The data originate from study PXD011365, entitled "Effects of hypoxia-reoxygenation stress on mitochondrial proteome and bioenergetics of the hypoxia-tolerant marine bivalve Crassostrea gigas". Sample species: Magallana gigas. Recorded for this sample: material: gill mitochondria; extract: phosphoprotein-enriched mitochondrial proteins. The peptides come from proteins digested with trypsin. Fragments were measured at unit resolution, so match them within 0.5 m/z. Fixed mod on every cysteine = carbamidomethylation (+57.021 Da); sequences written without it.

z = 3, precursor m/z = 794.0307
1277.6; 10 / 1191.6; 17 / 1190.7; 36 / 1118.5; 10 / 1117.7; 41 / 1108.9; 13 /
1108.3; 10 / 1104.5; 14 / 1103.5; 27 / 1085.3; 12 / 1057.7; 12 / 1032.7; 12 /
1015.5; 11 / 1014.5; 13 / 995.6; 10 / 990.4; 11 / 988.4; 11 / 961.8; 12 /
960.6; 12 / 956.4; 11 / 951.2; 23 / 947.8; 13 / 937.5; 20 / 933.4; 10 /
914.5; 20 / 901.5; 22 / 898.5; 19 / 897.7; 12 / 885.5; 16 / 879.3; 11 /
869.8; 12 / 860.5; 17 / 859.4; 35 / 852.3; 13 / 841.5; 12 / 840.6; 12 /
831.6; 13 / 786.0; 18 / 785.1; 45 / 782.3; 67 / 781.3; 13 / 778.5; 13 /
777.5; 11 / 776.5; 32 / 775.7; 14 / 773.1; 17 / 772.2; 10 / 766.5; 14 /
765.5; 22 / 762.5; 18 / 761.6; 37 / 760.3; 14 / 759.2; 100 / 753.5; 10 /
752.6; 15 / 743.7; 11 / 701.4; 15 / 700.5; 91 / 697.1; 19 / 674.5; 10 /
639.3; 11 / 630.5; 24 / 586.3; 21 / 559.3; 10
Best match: ETISHYMQSSLDEGTDPWGVK
Chance of being right: 0.90
Mods: none
Mass error: +0.6 ppm
Intensity explained: 21%
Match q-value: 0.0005
Stretches of unproven order: E1-Q8, S9-L11, G14-T15, P17-V20
Fragment ions:
y5+ 586.3
b11++ 639.3
b12++ 697.1
b13++ 761.6
b15++ 840.6
y8+ 859.4
y8+ isotope 860.5
y9+ 988.4
b8+ 990.4
y10+ 1103.5
y10+ isotope 1104.5
b20++ 1117.7
b11+ 1277.6